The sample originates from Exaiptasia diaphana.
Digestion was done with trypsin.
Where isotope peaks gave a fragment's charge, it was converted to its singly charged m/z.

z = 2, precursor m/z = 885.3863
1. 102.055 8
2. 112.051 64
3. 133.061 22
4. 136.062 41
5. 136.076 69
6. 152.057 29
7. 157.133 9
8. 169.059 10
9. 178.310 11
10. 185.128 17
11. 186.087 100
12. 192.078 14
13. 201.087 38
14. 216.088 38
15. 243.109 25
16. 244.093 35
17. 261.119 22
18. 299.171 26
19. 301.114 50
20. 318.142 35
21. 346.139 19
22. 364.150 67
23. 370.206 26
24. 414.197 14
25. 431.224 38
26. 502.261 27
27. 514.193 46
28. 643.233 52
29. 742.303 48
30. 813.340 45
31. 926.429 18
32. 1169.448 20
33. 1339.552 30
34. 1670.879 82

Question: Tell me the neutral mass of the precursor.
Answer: Computed: 1768.758 Da. Method: (m/z − 1.00728) × 2.

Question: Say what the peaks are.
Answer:
133.061 y1 +N
261.119 y2 +Q
318.142 y3 +G
431.224 y4 +L
502.261 y5 +A
201.087 b2 +EA
364.150 b3 +Y
1169.448 b9
1339.552 b11 +VA
243.109 y2-H2O
244.093 y2-NH3
301.114 y3-NH3
414.197 y4-NH3
346.139 b3-H2O
102.055 a1
157.133 AL-CO internal
185.128 AL internal
186.087 GQ internal
299.171 LGQ internal
370.206 ALGQ internal
514.193 PDWD internal
643.233 PDWDE internal
742.303 PDWDEV internal
136.076 immonium Y

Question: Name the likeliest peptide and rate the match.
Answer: EAYYPDWDEVALGQN
Certainty: 0.99
Alternative assignments: n/a

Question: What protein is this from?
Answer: Uncharacterized protein (A0A913XDY6), residues 268 to 282.

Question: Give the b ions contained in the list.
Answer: b2, b3, b9 and b11.